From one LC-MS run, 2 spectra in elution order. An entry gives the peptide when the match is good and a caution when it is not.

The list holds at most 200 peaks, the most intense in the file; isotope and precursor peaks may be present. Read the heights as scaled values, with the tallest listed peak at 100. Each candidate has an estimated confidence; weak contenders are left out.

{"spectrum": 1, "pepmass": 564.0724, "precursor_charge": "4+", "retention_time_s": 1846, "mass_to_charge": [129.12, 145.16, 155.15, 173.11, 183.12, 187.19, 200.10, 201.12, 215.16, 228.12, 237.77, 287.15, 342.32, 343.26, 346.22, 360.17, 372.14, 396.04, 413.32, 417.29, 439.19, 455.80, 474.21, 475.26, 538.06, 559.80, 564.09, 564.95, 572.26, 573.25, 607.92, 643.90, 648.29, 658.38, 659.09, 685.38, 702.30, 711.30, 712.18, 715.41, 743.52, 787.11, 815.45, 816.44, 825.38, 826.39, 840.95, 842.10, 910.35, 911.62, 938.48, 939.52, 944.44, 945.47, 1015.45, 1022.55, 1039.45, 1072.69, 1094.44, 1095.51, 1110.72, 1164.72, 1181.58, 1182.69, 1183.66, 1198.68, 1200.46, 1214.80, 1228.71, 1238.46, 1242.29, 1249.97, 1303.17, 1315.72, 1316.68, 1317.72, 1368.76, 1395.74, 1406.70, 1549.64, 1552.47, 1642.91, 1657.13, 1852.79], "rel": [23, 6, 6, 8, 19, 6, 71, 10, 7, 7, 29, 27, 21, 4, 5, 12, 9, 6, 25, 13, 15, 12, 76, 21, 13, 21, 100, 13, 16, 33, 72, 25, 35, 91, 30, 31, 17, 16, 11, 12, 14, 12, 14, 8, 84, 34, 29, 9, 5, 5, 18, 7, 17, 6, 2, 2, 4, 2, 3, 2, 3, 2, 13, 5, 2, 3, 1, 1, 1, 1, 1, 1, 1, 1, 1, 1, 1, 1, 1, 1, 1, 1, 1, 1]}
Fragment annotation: no assignments
Rank 1: none found

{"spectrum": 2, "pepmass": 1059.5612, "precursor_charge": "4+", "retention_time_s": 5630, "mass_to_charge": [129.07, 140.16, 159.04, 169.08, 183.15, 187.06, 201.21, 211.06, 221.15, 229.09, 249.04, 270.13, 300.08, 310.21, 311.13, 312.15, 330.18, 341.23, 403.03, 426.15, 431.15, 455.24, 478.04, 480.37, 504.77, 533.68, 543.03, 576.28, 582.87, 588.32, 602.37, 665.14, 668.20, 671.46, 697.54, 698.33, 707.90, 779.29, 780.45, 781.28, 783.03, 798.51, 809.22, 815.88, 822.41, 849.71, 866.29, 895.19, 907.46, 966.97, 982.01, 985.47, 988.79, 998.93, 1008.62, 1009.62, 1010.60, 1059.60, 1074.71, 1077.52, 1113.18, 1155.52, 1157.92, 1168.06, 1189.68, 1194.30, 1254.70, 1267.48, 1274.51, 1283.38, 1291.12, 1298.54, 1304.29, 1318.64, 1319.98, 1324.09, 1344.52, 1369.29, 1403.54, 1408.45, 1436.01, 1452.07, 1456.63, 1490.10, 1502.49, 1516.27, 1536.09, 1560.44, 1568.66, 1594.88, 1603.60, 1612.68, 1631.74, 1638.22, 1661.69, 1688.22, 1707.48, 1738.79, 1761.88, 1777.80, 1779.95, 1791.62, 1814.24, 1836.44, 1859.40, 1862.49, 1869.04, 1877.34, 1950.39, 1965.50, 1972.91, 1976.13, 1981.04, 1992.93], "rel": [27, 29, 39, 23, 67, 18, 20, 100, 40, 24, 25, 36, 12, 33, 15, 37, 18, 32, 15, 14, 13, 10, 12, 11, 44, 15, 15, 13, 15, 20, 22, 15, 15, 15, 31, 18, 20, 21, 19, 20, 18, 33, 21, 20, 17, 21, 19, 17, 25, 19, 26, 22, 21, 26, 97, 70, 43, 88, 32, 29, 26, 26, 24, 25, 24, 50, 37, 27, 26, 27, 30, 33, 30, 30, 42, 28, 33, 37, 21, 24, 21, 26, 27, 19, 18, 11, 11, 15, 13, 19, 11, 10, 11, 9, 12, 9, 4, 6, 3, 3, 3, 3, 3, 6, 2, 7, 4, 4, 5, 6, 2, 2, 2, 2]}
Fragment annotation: no assignments
Rank 1: no reliable match

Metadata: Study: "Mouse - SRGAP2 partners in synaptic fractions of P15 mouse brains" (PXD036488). Sample origin: Mus musculus. Sample details: strain: Swiss; material: brain synaptic membrane fraction; time: postnatal day 15; extract: co-immunoprecipitation, on-bead tryptic digest. Digestion of the proteins employed trypsin. Instrument = Orbitrap Fusion; fragmentation = HCD. Low-resolution MS/MS; allow 0.5 m/z on fragment masses.